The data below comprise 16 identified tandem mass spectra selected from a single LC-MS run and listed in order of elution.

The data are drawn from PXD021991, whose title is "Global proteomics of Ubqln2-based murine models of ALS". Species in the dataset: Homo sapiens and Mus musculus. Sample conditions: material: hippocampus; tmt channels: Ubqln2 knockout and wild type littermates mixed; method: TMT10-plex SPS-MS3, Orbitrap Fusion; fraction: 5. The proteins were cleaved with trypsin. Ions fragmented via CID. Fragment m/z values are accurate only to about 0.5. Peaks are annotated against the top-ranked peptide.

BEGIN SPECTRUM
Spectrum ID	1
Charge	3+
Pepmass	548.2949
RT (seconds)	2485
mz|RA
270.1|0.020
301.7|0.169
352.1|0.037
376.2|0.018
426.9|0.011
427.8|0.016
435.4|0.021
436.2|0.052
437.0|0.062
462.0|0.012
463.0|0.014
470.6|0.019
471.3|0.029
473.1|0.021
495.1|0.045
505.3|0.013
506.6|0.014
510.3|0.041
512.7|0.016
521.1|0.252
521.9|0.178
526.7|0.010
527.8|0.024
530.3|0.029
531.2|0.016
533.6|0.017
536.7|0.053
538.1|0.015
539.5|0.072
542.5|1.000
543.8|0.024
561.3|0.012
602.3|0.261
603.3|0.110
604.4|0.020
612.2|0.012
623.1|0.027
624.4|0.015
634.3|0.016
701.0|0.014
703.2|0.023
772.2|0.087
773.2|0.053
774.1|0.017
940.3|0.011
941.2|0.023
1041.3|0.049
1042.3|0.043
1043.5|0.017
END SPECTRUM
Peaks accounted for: y3 +PEK[+229.1629] 602.3; y3^2 301.7; y4 +T 703.2; y4^2 352.1; y6^2 +PA 436.2; b6 772.2; b7^2 +P 435.4; b9 +AT 1041.3; b9^2 521.1; precursor-H2O^3 542.5; y3 isotope 603.3; b6 isotope 773.2
Candidates, best first:
1) [+229.1629]-DGSPDAPATPEK[+229.1629]: 99%
Intensity explained: 68%
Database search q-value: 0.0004
Protein's organism: Mus musculus
Observed mass: 1641.863 Da

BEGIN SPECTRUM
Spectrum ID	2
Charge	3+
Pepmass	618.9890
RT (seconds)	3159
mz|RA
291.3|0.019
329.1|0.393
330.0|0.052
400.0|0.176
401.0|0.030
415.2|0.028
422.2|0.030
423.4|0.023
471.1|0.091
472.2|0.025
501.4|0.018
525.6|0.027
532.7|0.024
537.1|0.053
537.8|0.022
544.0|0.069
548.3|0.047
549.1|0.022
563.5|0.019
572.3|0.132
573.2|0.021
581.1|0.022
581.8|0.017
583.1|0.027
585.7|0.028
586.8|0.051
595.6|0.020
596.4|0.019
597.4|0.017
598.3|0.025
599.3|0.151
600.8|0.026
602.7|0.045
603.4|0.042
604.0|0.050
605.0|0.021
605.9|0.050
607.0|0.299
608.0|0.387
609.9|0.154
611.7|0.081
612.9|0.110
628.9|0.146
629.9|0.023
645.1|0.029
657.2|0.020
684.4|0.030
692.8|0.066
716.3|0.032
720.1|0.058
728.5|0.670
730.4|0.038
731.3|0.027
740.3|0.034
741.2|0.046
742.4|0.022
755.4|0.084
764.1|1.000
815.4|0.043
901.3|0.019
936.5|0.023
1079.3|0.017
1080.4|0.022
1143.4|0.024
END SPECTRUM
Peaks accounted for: y3 +PGR 329.1; y4 +A 400.0; y5 +A 471.1; y6 +Q 599.3; b9 1143.4; b9^2 572.3; b10^2 +L 628.9; b11^2 +Q 692.8; b12^2 +A 728.5; b13^2 or y15^2 764.1; precursor-H2O^3 612.9; y4 isotope 401.0; y5 isotope 472.2
Candidates, best first:
1) [+229.1629]-VQAEDEANGLQAAPGR: 90%
Intensity explained: 55%
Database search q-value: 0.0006
Protein's organism: Mus musculus
Observed mass: 1853.945 Da

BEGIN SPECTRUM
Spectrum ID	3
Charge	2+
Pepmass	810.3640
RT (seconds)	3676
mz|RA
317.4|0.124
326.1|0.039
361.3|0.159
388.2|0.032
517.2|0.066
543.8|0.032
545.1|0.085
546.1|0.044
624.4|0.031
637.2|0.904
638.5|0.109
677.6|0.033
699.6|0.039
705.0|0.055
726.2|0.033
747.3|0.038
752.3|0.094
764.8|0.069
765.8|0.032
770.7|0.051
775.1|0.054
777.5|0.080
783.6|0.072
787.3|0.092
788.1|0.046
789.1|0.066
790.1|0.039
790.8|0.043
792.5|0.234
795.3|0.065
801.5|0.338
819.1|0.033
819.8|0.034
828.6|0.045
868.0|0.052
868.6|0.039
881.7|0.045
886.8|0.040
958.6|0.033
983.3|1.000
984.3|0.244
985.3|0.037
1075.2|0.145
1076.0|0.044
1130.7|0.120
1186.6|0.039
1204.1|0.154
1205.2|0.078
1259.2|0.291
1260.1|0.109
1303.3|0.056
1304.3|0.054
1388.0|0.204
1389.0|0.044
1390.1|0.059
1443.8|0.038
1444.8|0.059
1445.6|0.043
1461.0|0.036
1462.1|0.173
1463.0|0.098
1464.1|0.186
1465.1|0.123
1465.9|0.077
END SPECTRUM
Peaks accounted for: y3 +EGR 361.3; y5 +FE 637.2; y6 +D 752.3; y8 +C[+57.0215]Y 1075.2; y9 +E 1204.1; b1 +[+229.1629]-S 317.4; b3 +VE 545.1; b6 +C[+57.0215]YD 983.3; a2 388.2; a3 517.2; precursor-H2O^2 801.5; b6 isotope 984.3; y9 isotope 1205.2
Candidates, best first:
1) [+229.1629]-SVEC[+57.0215]YDFEEGR: 99%
Intensity explained: 49%
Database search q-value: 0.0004
Protein's organism: Mus musculus
Observed mass: 1618.713 Da

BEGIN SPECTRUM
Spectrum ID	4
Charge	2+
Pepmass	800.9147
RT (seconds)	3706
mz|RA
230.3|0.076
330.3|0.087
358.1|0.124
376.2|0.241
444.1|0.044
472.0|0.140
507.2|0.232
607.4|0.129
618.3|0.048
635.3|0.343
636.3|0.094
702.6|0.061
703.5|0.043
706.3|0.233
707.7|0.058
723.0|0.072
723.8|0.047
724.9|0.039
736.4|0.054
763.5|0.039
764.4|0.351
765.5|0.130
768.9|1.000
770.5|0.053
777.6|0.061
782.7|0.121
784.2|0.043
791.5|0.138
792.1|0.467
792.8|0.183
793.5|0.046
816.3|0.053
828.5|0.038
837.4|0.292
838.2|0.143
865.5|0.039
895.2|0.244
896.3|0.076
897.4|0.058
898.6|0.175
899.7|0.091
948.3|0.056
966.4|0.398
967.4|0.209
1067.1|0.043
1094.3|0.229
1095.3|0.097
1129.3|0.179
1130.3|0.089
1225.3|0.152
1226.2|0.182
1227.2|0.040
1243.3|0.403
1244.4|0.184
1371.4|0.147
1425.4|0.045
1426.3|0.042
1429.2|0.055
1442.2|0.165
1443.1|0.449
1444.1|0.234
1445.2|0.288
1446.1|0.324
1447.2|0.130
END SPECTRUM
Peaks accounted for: y1 +K[+229.1629] 376.2; y2 +M 507.2; y4 +AQ 706.3; y5 +M 837.4; y6 +E 966.4; y7 +Y 1129.3; y8 +N 1243.3; b1 +[+229.1629]-Q 358.1; b2 +N 472.0; b4 +YE 764.4; b5 +M 895.2; b7 +AQ 1094.3; b8 +M 1225.3; a2 444.1; a3 607.4; a4 736.4; y3 or b3 635.3; precursor-H2O^2 792.1; b4 isotope 765.5; y5 isotope 838.2; b5 isotope 896.3; y6 isotope 967.4; b7 isotope 1095.3; y7 isotope 1130.3; y8 isotope 1244.4
Candidates, best first:
1) [+229.1629]-QNYEMAQMK[+229.1629]: 99%
Intensity explained: 51%
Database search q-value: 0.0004
Observed mass: 1599.815 Da

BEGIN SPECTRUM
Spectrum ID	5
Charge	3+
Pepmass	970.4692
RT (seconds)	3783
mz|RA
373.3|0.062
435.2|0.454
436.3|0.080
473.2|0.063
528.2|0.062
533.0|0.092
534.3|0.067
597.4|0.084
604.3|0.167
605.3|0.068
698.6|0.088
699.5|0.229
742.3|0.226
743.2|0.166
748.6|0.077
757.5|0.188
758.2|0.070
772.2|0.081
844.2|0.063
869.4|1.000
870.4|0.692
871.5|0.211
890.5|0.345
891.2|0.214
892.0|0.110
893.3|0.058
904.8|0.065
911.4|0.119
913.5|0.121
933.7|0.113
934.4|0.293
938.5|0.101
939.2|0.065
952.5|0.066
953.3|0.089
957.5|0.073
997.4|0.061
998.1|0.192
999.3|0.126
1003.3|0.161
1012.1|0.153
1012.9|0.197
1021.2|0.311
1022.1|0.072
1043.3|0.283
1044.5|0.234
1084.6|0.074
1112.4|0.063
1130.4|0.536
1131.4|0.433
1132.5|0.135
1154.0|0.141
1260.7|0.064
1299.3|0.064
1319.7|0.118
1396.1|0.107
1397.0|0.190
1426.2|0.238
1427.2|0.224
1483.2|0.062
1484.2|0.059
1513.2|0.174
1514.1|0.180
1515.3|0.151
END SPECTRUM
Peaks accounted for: y3 +TPR 373.3; y5 +AC[+57.0215] 604.3; y7 +PA 772.2; y8 +P 869.4; y8^2 435.2; y9 +Q 997.4; y17^2 890.5; y18^2 +S 934.4; b2 +[+229.1629]-DQ 473.2; b9 1130.4; b13^2 757.5; b18^2 1021.2; b21^2 +PPA 1154.0; b24^2 +AC[+57.0215]T 1319.7; b9-H2O 1112.4; b13-H2O^2 748.6; b18-H2O^2 1012.1; b5 or y14^2 742.3; b16^2 or b7-NH3 913.5; y5 isotope 605.3; y8 isotope 870.4; b9 isotope 1131.4
Candidates, best first:
1) [+229.1629]-DQPDGTSLSPAQSPSQSQPPAAC[+57.0215]TPR: 99%
Intensity explained: 52%
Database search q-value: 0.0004
Observed mass: 2908.386 Da

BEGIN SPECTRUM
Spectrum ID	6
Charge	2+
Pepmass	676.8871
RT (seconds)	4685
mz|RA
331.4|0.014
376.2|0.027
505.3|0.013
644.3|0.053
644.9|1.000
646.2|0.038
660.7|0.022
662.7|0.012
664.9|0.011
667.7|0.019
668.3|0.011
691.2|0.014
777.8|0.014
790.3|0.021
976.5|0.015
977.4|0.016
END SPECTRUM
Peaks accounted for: y1 +K[+229.1629] 376.2; y2 +E 505.3; y4 +VW 790.3; b6 977.4; b4-H2O 644.3
Candidates, best first:
1) [+229.1629]-M[+15.9949]SVVWEK[+229.1629]: 90%
Intensity explained: 10%
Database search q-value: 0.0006
Protein's organism: Mus musculus
Observed mass: 1351.760 Da

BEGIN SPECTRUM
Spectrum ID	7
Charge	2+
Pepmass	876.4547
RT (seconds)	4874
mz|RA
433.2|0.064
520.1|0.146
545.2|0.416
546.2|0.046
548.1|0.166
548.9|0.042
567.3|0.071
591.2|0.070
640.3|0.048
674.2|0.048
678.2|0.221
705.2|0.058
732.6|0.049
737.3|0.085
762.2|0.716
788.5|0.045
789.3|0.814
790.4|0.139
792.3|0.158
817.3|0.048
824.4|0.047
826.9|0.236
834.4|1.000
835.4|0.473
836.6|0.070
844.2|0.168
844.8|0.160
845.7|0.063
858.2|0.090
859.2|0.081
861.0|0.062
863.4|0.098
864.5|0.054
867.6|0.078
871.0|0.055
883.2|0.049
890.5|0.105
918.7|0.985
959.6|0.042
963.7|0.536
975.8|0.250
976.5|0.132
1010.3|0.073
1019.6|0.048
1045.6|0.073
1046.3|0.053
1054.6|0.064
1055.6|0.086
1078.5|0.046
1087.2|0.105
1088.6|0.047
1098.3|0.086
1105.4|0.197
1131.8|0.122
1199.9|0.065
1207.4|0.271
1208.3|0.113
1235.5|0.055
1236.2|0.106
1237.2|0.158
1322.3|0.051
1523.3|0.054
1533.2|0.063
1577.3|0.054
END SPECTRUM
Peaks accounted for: y6 640.3; y7 +P 737.3; y8 +P 834.4; y9 +E 963.7; y10 +D 1078.5; y11 +E 1207.4; y12 +D 1322.3; b3 +[+229.1629]-SLD 545.2; b4 +E 674.2; b5 +D 789.3; y8-NH3 817.3; a6 890.5; b3 isotope 546.2; b5 isotope 790.4; y8 isotope 835.4; y11 isotope 1208.3
Candidates, best first:
1) [+229.1629]-SLDEDEPPPSPLAR: 99%
Intensity explained: 41%
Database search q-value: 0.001
Protein's organism: Mus musculus
Observed mass: 1750.895 Da

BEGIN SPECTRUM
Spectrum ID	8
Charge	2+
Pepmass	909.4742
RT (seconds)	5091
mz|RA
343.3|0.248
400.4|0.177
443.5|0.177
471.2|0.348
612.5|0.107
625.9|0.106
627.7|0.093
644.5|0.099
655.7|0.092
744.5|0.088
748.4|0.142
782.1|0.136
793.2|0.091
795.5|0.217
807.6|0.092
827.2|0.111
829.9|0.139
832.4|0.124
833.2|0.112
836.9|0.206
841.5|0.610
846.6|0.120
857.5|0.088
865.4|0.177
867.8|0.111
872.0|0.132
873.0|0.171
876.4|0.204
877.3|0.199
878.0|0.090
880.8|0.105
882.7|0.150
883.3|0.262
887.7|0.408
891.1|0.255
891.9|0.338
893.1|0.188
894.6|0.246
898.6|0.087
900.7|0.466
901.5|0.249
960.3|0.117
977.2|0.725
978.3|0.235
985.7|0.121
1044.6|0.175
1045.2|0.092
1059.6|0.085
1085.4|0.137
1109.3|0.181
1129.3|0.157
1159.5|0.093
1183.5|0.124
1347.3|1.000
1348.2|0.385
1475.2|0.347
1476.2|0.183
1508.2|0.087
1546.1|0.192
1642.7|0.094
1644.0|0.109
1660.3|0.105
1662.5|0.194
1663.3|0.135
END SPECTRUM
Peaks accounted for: y6 748.4; y8 +QT 977.2; y11^2 +SAD 625.9; y12 +P 1347.3; b1 +[+229.1629]-I 343.3; b2 +G 400.4; b3 +A 471.2; b7 841.5; b10 +QTL 1183.5; y7-NH3 832.4; y8-NH3 960.3; precursor-H2O^2 900.7; y8 isotope 978.3; y12 isotope 1348.2
Candidates, best first:
1) [+229.1629]-IGAPSADQTLTNMNR: 99%
Intensity explained: 38%
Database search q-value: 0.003
Observed mass: 1816.934 Da

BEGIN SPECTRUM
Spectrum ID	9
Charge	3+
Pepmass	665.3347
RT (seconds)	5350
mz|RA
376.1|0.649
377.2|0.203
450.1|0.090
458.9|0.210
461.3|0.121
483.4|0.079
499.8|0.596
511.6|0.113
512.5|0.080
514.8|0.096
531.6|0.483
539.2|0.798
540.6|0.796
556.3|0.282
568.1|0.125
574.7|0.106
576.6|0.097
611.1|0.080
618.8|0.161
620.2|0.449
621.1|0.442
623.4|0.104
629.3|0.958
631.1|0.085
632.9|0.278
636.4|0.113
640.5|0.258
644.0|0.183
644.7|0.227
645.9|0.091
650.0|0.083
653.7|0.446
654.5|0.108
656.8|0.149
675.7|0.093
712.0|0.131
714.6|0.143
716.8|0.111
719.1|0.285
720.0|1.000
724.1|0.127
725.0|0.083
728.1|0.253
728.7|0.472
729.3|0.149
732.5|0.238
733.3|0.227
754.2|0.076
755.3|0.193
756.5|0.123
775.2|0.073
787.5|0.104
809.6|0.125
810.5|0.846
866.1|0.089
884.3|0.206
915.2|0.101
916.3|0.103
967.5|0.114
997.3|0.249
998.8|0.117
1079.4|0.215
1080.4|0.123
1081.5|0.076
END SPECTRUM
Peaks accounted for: y1 +K[+229.1629] 376.1; y2 +Y 539.2; y4 +SE 755.3; y5 +C[+57.0215] 915.2; y6^2 +L 514.8; b8 1079.4; b8^2 540.6; b9^2 +C[+57.0215] 620.2; b11^2 +SE 728.7; b9-H2O^2 611.1; y1 isotope 377.2; y4 isotope 756.5; b8 isotope 1080.4
Candidates, best first:
1) [+229.1629]-GFSNTETLC[+57.0215]SEYK[+229.1629]: 95%
Intensity explained: 28%
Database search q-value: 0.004
Observed mass: 1992.982 Da

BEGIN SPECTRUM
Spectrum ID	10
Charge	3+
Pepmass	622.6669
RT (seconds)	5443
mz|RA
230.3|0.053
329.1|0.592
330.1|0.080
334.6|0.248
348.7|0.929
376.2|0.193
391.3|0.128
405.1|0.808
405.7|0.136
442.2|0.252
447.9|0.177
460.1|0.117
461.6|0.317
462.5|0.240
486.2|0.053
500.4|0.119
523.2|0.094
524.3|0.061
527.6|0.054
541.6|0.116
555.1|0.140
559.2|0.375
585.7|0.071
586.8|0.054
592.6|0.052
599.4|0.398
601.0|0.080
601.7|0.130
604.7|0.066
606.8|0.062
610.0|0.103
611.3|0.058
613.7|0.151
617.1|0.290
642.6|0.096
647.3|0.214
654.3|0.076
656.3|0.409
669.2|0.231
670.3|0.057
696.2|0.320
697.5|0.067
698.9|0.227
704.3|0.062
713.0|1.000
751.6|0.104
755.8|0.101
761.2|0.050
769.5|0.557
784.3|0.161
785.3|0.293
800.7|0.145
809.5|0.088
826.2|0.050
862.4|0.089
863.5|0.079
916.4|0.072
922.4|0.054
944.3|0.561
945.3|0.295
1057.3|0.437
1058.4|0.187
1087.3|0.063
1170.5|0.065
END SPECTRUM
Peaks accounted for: y3 +PGR 329.1; y4 +L 442.2; y6 +NL 669.2; y7 +D 784.3; y8 +C[+57.0215] 944.3; y9 +I 1057.3; y10 +L 1170.5; y10^2 585.7; y11^2 +H 654.3; b3 +[+229.1629]-SNQ 559.2; b4 +H 696.2; b4^2 348.7; b5^2 +L 405.1; b6 +I 922.4; b6^2 461.6; b7^2 +C[+57.0215] 541.6; b8^2 +D 599.4; b9^2 +N 656.3; b10^2 +L 713.0; b11^2 +L 769.5; b9-H2O^2 647.3; y6 isotope 670.3; y8 isotope 945.3; y9 isotope 1058.4
Candidates, best first:
1) [+229.1629]-SNQHLIC[+57.0215]DNLLPGR: 99%
Intensity explained: 65%
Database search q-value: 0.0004
Observed mass: 1864.979 Da

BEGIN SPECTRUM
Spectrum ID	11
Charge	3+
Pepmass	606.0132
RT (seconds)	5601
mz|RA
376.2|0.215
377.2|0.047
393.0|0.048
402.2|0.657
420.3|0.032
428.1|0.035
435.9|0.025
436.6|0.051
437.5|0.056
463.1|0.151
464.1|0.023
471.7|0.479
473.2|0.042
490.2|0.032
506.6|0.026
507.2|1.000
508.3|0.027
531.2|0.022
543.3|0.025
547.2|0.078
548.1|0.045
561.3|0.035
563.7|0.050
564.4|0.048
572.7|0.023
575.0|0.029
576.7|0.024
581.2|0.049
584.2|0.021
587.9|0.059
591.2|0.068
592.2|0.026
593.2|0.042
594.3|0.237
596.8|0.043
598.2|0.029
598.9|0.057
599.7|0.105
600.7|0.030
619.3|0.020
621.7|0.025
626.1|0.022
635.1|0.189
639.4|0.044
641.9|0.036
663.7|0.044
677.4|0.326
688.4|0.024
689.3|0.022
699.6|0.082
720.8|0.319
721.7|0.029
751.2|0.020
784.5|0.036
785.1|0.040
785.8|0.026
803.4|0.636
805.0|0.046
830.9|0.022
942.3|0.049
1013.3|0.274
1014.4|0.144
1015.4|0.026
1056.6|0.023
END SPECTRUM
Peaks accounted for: y1 +K[+229.1629] 376.2; y2 +S 463.1; y4 +GA 591.2; y6 +PD 803.4; y6^2 402.2; b8 942.3; b8^2 471.7; b9 +A 1013.3; b9^2 507.2; b13^2 677.4; b14^2 +S 720.8; y11-H2O^2 599.7; y12-H2O^2 635.1; y1 isotope 377.2; y2 isotope 464.1; y4 isotope 592.2; b9 isotope 1014.4
Candidates, best first:
1) [+229.1629]-VLSAAEAAAPDGASK[+229.1629]: 99%
Intensity explained: 71%
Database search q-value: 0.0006
Protein's organism: Mus musculus
Observed mass: 1815.018 Da

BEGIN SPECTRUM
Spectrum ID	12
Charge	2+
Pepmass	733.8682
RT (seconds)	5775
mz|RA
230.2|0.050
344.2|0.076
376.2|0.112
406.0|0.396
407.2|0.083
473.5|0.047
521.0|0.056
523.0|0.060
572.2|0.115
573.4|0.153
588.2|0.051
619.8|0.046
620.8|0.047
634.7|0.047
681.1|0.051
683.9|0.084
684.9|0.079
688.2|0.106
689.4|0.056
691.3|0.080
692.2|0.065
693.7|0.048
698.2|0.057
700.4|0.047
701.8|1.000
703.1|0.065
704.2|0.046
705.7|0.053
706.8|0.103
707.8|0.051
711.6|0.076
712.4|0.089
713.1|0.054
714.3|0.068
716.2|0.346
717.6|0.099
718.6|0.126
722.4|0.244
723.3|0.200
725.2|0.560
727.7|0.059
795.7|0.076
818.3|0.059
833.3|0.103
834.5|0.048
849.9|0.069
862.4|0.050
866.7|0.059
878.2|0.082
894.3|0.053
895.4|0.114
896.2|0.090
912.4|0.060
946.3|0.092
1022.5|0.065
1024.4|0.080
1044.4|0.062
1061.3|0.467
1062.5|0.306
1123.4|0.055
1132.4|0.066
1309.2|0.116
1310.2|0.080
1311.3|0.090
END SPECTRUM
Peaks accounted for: y3 +AC[+57.0215]R 406.0; y4 +D 521.0; y7 +NFL 895.4; y8 +E 1024.4; y9 +V 1123.4; b1 +[+229.1629]-N 344.2; b3 +VE 572.2; b5 +NF 833.3; b6 +L 946.3; b7 +D 1061.3; b8 +A 1132.4; y7-NH3 878.2; b7-NH3 1044.4; precursor-H2O^2 725.2; b5 isotope 834.5; b7 isotope 1062.5
Candidates, best first:
1) [+229.1629]-NVENFLDAC[+57.0215]R: 99%
Intensity explained: 35%
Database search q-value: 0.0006
Protein's organism: Mus musculus
Observed mass: 1465.722 Da

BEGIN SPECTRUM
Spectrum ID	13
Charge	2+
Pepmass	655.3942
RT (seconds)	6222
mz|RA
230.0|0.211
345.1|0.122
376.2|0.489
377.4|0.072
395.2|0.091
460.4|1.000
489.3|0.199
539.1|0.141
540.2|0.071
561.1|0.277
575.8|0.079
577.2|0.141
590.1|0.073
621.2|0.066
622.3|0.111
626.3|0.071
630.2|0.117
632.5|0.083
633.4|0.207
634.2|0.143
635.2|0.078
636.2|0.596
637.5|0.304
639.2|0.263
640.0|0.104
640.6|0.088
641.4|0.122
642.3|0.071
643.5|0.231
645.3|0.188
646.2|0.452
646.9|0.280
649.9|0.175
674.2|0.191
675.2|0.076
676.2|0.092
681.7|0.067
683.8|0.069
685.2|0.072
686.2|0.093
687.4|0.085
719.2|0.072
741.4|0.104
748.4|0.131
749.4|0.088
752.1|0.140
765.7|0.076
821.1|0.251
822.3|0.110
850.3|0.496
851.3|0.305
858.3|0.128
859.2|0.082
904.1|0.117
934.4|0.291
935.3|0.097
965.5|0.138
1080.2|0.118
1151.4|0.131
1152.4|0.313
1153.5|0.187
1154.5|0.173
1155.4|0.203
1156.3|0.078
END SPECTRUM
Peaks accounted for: y1 +K[+229.1629] 376.2; y2 +I 489.3; y3 +F 636.2; y5 +TI 850.3; y6 +D 965.5; b1 +[+229.1629]-D 345.1; b2 +D 460.4; b3 +T 561.1; b4 +I 674.2; b5 +F 821.1; b6 +I 934.4; precursor-H2O^2 646.2; y1 isotope 377.4; b4 isotope 675.2; b5 isotope 822.3; y5 isotope 851.3; b6 isotope 935.3
Candidates, best first:
1) [+229.1629]-DDTIFIK[+229.1629]: 85%
2) [+229.1629]-DDTLFLK[+229.1629]: 15%
Intensity explained: 46%
Observed mass: 1308.774 Da

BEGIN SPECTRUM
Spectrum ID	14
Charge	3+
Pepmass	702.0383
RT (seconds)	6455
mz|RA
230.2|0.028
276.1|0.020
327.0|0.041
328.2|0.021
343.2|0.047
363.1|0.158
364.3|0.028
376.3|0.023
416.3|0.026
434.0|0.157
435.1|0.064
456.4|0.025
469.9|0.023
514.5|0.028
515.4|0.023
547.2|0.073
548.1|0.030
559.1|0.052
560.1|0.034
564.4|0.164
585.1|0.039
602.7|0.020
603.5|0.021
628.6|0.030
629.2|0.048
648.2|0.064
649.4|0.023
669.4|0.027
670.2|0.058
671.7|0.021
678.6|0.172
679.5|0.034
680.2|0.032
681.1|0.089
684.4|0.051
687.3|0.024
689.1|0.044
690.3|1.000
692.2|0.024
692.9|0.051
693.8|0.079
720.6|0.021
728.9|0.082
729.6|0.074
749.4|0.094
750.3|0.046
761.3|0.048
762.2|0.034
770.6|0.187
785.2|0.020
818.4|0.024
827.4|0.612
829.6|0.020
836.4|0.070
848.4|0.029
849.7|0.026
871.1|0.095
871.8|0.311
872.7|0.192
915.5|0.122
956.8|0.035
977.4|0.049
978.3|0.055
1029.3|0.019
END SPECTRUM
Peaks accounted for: y2 +TR 276.1; y3 +S 363.1; y4 +A 434.0; y5 +L 547.2; y6 +T 648.2; y7 +T 749.4; y8 +V 848.4; y9 +E 977.4; y11^2 +QV 602.7; b3 +[+229.1629]-SEL 559.1; b5 +PE 785.2; b8^2 +DQV 564.4; b10^2 +EV 678.6; b11^2 +T 728.9; b14^2 +TLA 871.8; b12-H2O^2 770.6; b13-H2O^2 or b13-NH3^2 827.4; y3 isotope 364.3; y4 isotope 435.1; y5 isotope 548.1; y6 isotope 649.4; y7 isotope 750.3
Candidates, best first:
1) [+229.1629]-SELPEDQVEVTTLASTR: 90%
Intensity explained: 46%
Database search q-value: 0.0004
Protein's organism: Mus musculus
Observed mass: 2103.093 Da

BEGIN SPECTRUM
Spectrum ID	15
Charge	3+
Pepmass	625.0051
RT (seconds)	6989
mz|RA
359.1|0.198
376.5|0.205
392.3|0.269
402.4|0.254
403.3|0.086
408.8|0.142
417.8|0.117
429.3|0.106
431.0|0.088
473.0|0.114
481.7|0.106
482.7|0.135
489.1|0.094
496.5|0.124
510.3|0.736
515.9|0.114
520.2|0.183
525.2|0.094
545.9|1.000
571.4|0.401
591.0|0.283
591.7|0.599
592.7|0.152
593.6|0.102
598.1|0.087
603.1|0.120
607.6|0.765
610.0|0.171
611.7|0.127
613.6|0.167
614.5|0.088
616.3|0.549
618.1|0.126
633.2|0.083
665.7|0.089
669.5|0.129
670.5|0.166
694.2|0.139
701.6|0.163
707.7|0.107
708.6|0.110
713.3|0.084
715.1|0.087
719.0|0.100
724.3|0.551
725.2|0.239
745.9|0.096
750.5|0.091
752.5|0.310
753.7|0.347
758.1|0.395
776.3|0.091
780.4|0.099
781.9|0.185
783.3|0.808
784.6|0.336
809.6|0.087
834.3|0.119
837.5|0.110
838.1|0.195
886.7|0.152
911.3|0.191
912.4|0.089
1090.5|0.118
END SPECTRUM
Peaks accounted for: y3 +SPR 359.1; y5 +VI 571.4; y7 +PD 783.3; y7^2 392.3; y9 +GA 911.3; y10^2 +Q 520.2; b5 834.3; b7^2 +QG 510.3; b8 +A 1090.5; b8^2 545.9; b12^2 758.1; b11^2 or y13^2 701.6; y9 isotope 912.4
Candidates, best first:
1) [+229.1629]-LQESFQGAPDVISPR: 99%
Intensity explained: 34%
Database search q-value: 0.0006
Observed mass: 1871.993 Da

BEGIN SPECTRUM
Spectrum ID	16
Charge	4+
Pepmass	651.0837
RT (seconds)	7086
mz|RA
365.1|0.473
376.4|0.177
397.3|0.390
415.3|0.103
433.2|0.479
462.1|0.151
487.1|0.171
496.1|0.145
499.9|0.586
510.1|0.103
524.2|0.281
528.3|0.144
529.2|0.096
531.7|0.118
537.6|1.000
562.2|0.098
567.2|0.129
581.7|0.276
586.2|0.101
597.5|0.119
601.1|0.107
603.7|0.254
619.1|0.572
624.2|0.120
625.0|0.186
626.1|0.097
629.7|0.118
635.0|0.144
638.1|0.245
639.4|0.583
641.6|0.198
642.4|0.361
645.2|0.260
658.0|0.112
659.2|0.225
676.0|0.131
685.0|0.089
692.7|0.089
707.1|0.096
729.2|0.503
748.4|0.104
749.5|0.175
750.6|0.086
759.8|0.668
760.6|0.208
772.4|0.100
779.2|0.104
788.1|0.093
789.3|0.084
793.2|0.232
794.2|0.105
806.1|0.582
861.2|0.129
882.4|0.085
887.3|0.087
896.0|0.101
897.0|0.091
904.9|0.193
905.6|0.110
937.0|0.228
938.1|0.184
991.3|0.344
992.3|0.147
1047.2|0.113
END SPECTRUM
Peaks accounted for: y4 510.1; y5 +G 567.2; y7 +PE 793.2; y7^2 397.3; y9 +PT 991.3; y17^2 937.0; b4 729.2; b4^2 365.1; b10^2 692.7; b11^2 +I 749.5; b11^3 499.9; b12^2 +I 806.1; b12^3 537.6; b14^2 +PT 904.9; a3 586.2; y7 isotope 794.2; y9 isotope 992.3
Candidates, best first:
1) [+229.1629]-C[+57.0215]HSDPPNPHLIIPTPEGFSTR: 90%
Intensity explained: 38%
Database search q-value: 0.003
Observed mass: 2600.306 Da